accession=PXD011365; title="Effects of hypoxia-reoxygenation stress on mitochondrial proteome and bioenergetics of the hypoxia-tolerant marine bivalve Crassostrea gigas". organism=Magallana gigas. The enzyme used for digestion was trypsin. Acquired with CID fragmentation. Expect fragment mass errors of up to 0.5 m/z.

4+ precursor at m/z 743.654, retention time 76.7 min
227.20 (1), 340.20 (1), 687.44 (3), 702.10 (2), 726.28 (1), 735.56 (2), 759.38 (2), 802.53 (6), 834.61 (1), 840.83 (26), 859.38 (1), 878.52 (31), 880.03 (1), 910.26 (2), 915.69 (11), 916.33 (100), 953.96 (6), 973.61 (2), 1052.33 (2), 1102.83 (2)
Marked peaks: y7 at 802.53, y16^2 at 916.33, y21^3 at 759.38, y23^3 at 840.83, y24^3 at 878.52, y26^3 at 953.96, b2 at 227.20, b17^2 at 915.69
Best candidate: ILLLDEATSALDTESEKIVQEALDKAR - highly likely
Modified residues: none
Calculated mass: 2970.5761 Da
Matched intensity: 90%
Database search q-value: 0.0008
Order taken from the database: D5-E6, A7-L11, D12-K17, I18-Q20, E21-R27